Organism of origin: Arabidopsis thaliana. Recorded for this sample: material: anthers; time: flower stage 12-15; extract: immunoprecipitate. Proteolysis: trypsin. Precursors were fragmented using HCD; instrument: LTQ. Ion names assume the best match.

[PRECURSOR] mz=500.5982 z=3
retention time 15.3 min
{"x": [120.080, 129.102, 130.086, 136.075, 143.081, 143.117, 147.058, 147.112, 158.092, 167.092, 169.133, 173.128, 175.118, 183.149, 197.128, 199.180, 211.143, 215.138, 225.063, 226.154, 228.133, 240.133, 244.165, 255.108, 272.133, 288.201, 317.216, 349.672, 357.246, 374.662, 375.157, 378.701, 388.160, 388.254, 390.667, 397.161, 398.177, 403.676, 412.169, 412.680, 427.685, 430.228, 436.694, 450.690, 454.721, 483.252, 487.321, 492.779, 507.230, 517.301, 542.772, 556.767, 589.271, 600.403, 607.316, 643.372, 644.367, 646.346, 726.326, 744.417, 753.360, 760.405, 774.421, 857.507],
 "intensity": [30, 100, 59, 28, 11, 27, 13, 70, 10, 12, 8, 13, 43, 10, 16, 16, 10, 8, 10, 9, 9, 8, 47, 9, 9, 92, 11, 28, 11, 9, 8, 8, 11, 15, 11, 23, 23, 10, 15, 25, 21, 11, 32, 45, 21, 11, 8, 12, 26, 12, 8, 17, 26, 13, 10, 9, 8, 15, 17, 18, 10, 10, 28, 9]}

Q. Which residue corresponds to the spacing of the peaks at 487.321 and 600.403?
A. The step is 113.082; leucine or isoleucine (L/I) has residue mass 113.084 and matches it.

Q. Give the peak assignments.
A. y1-H2O+ at 129.102 | y1-NH3+ at 130.086 | imm(Y) at 136.075 | y1+ at 147.112 | int(VAG) at 228.133 | y5++ at 244.165 | b2-NH3+ at 255.108 | b2+ at 272.133 | y3+ at 317.216 | y4+ at 388.254 | b7++ at 450.690 | y5+ at 487.321 | b8++ at 507.230 | b9++ at 556.767 | b5+ at 589.271 | y6+ at 600.403 | b6+ at 726.326

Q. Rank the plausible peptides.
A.
1. DRPYGHC(+71.04)LVAGLK (prob. 0.90)

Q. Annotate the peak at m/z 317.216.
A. The peak at m/z 317.216 comes from y3+, that is, the last 3 residues (GLK), charge 1+.

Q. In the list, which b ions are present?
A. b2, b5, b6, b7, b8 and b9.

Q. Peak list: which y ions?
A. y1, y3, y4, y5 and y6.